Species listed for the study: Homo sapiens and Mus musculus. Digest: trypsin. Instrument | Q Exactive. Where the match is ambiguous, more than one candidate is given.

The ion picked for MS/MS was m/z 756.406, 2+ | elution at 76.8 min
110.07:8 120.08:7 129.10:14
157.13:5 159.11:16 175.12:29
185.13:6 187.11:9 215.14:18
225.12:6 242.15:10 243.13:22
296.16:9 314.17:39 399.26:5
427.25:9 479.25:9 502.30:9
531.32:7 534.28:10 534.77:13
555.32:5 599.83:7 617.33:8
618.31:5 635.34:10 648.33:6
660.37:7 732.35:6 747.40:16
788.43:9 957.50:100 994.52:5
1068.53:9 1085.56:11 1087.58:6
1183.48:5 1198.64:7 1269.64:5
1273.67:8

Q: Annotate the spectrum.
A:
957.50	y8
314.17	b3
175.12	y1
243.13	b2
215.14	a2
747.40	precursor-H2O++
534.77	y9-NH3++
1085.56	y9
635.34	y11++
534.28	y9-H2O++
242.15	internal LQ
479.25	y8++
427.25	b4
502.30	y4
296.16	b3-H2O
1068.53	y9-NH3
617.33	y5
1198.64	y10
732.35	y6
225.12	b2-H2O
185.13	internal LA
399.26	a4
157.13	internal LA-CO
555.32	b5

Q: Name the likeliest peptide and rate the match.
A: ELALQPKDDIVDR
Probability correct: 99%